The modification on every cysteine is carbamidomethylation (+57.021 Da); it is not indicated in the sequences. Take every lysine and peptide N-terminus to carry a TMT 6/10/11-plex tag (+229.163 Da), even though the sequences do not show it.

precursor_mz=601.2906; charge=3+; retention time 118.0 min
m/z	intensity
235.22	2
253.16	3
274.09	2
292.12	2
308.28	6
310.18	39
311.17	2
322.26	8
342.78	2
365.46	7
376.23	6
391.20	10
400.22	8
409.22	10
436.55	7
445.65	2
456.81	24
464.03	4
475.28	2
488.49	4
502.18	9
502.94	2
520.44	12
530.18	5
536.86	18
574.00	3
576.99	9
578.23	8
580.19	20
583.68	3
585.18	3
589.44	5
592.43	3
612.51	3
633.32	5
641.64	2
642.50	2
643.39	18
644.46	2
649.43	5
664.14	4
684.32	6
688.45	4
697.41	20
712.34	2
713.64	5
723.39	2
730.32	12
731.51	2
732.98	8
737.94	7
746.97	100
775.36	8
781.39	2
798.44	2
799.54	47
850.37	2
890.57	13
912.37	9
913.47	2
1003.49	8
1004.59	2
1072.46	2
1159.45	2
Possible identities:
1. NWLSCIDM(ox)QVGPH | 99%
Modified residues: oxidation on M8
Mass error: +0.5 ppm
Explained intensity: 75%
Bonds covered: 10 of 12
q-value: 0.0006
Specificity: one end was not made by the enzyme
Order not fixed by the main ion series: N1-W2, P12-H13
Explained peaks: y2+ (253.16), y3+ (310.18), b3++ (322.26), y6++ (342.78), y4-H2O+ or y7-H2O++ (391.20), y7++ (400.22), y4+ (409.22), y8++ (456.81), b6++ or a2+ (502.18), b2+ (530.18), y9++ (536.86), y10++ (580.19), b8++ (633.32), b3+ (643.39), b3+ 13C (644.46), y6+ (684.32), b9++ (697.41), b4-H2O+ (712.34), b4+ (730.32), b4+ 13C (731.51), b10++ (746.97), b11++ (775.36), y7+ (799.54), b5+ (890.57), y8+ (912.37), y8+ 13C (913.47), b6+ (1003.49), b6+ 13C (1004.59), y9+ (1072.46), y10+ (1159.45)

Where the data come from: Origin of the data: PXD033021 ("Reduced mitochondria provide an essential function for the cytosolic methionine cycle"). Sample: Paratrimastix pyriformis. Digest: trypsin. Instrument: Orbitrap Fusion (fragmentation by CID). Fragment m/z values are accurate only to about 0.5.